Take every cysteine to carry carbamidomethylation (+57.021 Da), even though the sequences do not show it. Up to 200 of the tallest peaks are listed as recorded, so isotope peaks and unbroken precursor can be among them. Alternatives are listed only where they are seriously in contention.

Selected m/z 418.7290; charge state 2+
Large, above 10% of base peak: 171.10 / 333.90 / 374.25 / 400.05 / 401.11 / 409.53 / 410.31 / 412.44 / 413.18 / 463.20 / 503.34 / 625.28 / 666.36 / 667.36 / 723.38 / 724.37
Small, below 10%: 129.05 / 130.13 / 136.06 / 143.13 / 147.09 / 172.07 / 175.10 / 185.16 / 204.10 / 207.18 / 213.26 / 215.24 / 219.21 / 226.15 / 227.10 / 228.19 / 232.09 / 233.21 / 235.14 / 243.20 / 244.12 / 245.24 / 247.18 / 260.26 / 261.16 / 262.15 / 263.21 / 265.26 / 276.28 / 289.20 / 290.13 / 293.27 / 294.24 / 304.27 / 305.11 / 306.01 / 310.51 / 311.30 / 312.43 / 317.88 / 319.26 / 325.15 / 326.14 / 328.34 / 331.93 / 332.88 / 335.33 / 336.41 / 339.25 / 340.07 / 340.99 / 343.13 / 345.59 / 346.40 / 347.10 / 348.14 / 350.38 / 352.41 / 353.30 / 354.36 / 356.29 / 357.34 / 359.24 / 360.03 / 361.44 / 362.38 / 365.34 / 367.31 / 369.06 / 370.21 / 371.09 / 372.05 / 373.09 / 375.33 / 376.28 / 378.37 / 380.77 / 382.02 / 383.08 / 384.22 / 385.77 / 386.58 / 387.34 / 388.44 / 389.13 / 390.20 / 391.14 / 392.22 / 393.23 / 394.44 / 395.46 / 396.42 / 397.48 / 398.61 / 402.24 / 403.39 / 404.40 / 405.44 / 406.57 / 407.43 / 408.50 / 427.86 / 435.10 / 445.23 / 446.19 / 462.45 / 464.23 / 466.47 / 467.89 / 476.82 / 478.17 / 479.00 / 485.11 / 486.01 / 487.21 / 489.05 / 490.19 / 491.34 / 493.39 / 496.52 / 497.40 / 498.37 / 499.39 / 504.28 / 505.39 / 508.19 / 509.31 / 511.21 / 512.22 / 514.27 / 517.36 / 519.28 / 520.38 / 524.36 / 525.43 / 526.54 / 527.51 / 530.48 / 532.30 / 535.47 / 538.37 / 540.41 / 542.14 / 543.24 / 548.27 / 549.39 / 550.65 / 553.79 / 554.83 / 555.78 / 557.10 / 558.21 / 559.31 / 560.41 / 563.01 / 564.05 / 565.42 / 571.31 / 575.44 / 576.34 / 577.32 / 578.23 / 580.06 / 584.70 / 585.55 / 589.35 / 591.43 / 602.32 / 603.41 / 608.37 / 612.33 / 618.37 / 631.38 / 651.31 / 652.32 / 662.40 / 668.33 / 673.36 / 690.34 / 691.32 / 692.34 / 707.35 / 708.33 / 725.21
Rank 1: LGYEINK
ID confidence: confident, 99%
PTMs: none
Monoisotopic mass: 835.4440 Da
Mass error: -0.6 ppm
Bonds covered: 6 of 6
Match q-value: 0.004
Peptide ends: one end was not made by the enzyme
Explained peaks:
- imm. Y, 136.06
- a2, 143.13
- y1, 147.09
- b2, 171.10
- y2, 261.16
- y5^2, 333.90
- y3, 374.25
- b4-H2O, 445.23
- b4, 463.20
- b4 M+1, 464.23
- y4, 503.34
- y4 M+1, 504.28
- b5, 576.34
- b5 M+1, 577.32
- y5, 666.36
- y5 M+1, 667.36
- b6-NH3, 673.36
- b6, 690.34
- y6, 723.38
- y6 M+1, 724.37

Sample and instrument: The sample: run type: standard; material: synthetic tryptic peptide pool. The instrument in this experiment was Orbitrap Fusion ETD; ions were fragmented by CID. Fragments were measured at unit resolution, so match them within 0.5 m/z. The peptides are synthetic standards.